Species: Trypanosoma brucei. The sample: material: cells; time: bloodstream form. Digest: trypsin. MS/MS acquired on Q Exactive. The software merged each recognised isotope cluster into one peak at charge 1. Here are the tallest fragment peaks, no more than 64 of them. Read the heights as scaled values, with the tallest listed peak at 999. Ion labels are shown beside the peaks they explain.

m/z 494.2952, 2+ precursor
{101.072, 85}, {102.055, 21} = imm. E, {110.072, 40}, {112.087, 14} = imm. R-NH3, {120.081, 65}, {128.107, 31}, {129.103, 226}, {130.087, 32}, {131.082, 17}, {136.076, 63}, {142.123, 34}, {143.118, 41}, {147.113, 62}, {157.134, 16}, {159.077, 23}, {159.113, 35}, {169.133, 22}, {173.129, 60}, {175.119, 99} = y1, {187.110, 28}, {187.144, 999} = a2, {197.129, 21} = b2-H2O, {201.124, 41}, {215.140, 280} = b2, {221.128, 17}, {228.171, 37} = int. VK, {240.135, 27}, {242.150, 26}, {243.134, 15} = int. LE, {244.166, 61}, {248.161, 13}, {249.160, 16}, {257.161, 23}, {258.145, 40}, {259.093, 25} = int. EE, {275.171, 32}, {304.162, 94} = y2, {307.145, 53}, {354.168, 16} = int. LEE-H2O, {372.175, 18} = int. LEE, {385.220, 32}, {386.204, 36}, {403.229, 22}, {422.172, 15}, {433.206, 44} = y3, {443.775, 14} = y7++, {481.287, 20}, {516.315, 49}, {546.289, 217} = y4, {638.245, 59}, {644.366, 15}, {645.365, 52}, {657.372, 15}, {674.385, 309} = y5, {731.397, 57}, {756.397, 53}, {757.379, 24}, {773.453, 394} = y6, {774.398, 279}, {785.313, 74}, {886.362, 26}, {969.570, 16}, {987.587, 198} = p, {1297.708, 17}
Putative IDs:
* TIVKLEER, 99%
Mods: none
Molecular formula: C43H78N12O14
Share of listed intensity explained: 57%
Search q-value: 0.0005
From protein: Cilia- and flagella-associated protein 36 (Tb10.70.1130, Q38B23)
Protein positions: 226-233
Organism: Trypanosoma brucei
Precursor neutral mass: 986.576 Da